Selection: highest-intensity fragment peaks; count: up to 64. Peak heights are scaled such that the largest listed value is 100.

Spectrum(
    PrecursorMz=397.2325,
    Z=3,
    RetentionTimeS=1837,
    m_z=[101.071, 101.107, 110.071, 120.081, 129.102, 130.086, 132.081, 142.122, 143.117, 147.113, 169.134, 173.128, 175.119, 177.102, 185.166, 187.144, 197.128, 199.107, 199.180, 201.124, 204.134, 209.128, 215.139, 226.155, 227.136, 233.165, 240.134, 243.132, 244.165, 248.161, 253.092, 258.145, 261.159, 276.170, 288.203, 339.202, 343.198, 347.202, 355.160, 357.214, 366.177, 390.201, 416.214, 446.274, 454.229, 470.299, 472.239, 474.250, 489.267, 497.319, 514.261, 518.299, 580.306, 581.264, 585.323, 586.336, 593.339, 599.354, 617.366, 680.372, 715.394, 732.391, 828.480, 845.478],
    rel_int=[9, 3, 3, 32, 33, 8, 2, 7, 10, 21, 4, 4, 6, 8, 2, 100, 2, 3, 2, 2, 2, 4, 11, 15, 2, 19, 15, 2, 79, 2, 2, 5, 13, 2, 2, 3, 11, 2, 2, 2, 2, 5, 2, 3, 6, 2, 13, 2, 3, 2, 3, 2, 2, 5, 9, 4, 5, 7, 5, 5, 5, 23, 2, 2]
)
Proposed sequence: TIFLEKVDPK, probability 98%
Calculated monoisotopic mass: 1188.6754 Da; Share of listed intensity explained: 71%; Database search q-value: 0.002; Measured neutral mass: 1188.676 Da; Order taken from the database: T1-I2, E5-D8
Fragment ions: immonium K 101.107, immonium F 120.081, y1-H2O 129.102, y1-NH3 130.086, y1 147.113, a2 187.144, b2-H2O 197.128, b2 215.139, y2-H2O 226.155, y2-NH3 227.136, int. IF-CO 233.165, int. EK-H2O 240.134, int. LE 243.132, y2 244.165, int. EK 258.145, int. IF 261.159, int. EKV-H2O 339.202, int. KVD 343.198, int. EKV 357.214, int. FLE 390.201, int. LEKV 470.299, int. EKVD 472.239, int. FLEK 518.299, y6 715.394, y7 828.480

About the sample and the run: The sample analysed here came from Equus caballus. Sample conditions: material: embryo (conceptus). Enzymatic digestion was performed using trypsin. For these measurements the instrument was Q Exactive HF and fragmentation was done by HCD.